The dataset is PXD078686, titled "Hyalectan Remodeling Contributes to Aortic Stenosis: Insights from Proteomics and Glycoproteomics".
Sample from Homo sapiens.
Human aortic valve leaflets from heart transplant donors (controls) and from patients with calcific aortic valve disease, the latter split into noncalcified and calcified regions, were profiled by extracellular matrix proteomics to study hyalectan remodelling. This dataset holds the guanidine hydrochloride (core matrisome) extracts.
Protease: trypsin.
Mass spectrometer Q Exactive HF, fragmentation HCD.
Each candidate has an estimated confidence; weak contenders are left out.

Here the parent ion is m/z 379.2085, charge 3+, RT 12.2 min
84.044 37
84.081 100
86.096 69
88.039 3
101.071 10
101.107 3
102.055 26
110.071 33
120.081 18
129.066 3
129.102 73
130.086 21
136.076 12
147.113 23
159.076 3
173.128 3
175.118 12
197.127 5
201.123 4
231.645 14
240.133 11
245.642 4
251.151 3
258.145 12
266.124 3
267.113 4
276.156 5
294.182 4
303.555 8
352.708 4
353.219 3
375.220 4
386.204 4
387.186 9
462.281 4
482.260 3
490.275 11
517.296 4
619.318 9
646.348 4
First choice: (pyro)-QKLHELQEK (almost certain)
Bond coverage: 6 of 8 | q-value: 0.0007 | From protein: Apolipoprotein A-I (APOA1, P02647) | Position in protein: 156-164 | Organism: Homo sapiens | Measured neutral mass: 1134.604 Da | Residues the ladder does not order: Q1-K2, L6-Q7
Fragment ions:
84.044 37 a1
84.081 100 imm(K-NH3)
86.096 69 imm(L/I)
88.039 3 ?
101.071 10 imm(Q)
101.107 3 imm(K)
102.055 26 imm(E)
110.071 33 imm(H)
120.081 18 ?
129.066 3 ?
129.102 73 y1-H2O
130.086 21 y1-NH3
136.076 12 ?
147.113 23 y1
159.076 3 ?
173.128 3 ?
175.118 12 ?
197.127 5 ?
201.123 4 ?
231.645 14 ?
240.133 11 b2
245.642 4 b4²⁺
251.151 3 int. LH
258.145 12 y2-H2O
266.124 3 ?
267.113 4 ?
276.156 5 y2
294.182 4 ?
303.555 8 ?
352.708 4 ?
353.219 3 b3
375.220 4 ?
386.204 4 y3-H2O
387.186 9 y3-NH3
462.281 4 a4
482.260 3 ?
490.275 11 b4
517.296 4 y4
619.318 9 b5
646.348 4 y5